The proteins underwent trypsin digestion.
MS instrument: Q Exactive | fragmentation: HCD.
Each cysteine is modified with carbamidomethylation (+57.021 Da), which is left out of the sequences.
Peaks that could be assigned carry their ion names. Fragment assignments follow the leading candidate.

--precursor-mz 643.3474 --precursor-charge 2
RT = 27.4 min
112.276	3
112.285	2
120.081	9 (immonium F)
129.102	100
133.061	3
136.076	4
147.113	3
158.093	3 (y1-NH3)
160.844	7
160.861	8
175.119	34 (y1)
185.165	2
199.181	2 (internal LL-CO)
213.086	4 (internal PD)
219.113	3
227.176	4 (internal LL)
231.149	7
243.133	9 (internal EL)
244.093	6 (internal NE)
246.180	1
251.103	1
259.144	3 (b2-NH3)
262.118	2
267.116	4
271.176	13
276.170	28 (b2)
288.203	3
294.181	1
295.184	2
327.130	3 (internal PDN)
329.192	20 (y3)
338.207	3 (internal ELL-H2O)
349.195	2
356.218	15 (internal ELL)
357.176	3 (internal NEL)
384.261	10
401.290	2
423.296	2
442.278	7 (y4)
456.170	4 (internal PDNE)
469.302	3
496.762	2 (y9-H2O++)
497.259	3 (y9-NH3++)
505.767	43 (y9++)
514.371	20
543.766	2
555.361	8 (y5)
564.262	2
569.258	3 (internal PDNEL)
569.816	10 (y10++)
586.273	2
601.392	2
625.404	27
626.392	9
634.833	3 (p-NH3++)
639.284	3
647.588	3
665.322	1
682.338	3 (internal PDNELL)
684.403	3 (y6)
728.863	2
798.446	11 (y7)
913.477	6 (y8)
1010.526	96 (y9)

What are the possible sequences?
FKPDNELLPGR, 99%

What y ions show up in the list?
y1, y3, y4, y5, y6, y7, y8, y9 and y10.

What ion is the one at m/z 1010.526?
m/z 1010.526 corresponds to y9, i.e. the last 9 residues (PDNELLPGR), charge 1+.